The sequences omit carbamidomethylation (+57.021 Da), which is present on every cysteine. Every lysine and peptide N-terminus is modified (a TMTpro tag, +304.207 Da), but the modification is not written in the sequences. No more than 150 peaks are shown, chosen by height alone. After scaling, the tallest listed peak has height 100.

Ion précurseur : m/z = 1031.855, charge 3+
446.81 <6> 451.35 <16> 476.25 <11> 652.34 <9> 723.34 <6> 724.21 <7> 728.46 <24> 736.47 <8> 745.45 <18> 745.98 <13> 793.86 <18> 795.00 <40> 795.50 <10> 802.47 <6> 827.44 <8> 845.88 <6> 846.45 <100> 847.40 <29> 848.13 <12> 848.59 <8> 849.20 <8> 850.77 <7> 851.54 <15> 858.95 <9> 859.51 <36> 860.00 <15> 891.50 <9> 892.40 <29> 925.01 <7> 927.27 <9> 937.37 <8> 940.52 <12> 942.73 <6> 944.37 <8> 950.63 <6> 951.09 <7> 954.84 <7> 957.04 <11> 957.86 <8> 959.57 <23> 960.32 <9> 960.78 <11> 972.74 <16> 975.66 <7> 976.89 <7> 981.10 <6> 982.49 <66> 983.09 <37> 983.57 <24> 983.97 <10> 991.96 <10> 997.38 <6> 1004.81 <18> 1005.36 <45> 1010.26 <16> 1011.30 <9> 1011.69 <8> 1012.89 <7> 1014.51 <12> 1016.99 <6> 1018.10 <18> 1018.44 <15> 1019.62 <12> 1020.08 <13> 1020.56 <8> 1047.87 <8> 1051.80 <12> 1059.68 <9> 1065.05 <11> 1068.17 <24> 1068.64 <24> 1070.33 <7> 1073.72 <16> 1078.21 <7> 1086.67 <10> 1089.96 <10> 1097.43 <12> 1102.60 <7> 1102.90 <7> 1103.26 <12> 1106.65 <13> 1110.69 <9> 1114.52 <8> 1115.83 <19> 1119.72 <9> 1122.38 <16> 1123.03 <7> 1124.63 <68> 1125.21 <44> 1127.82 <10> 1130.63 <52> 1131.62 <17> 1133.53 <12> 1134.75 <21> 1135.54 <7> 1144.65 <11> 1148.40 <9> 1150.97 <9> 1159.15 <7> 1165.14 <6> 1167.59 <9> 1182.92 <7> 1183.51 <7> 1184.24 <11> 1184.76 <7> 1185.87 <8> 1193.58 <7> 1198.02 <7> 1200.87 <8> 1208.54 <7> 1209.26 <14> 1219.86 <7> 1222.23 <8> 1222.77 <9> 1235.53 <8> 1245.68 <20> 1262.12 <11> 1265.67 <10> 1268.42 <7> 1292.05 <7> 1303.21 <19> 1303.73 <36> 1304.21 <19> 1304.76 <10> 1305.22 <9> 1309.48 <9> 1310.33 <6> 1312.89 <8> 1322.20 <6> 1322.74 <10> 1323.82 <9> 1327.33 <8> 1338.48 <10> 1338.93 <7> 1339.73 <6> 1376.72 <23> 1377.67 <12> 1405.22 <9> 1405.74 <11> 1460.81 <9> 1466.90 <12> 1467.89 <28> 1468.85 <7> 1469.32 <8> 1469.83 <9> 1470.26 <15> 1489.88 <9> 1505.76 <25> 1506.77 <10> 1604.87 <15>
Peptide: RGQFVPVGGTWVEMDGNLPSGEAMVR
ID confidence: fairly high, 90%
Elemental formula: C129[13C]7H214N36[15N]2O40S2; Monoisotopic mass: 3092.5497 Da; Intensity explained: 31%; Neutral mass: 3092.543 Da; Order not shown by the fragments: R1-V5, P6-T10, P19-E22, A23-R26
Peak assignments:
476.25  y4
846.45  y8
959.57  y9
1073.72  y10
1130.63  y11
1245.68  y12
1376.72  y13
1505.76  y14
1604.87  y15
446.81  b5^2
1303.73  b10
1489.88  b11
795.00  b12^2
859.51  b13^2
925.01  b14^2
982.49  b15^2
1068.17  b17^2
1124.63  b18^2
1184.76  b9-H2O
847.40  y8 13C
1131.62  y11 13C
1377.67  y13 13C
1506.77  y14 13C

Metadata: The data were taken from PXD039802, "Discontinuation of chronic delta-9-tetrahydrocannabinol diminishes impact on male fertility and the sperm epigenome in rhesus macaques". Organism of origin: Macaca mulatta. Recorded for this sample: run type: fraction series; material: seminal fluid; mixed conditions: pre-THC, moderate THC, heavy THC and post-discontinuation samples plus pooled reference. The digesting enzyme was trypsin. The instrument in this experiment was Orbitrap Fusion. The fragment scans are low resolution (about ±0.5 m/z).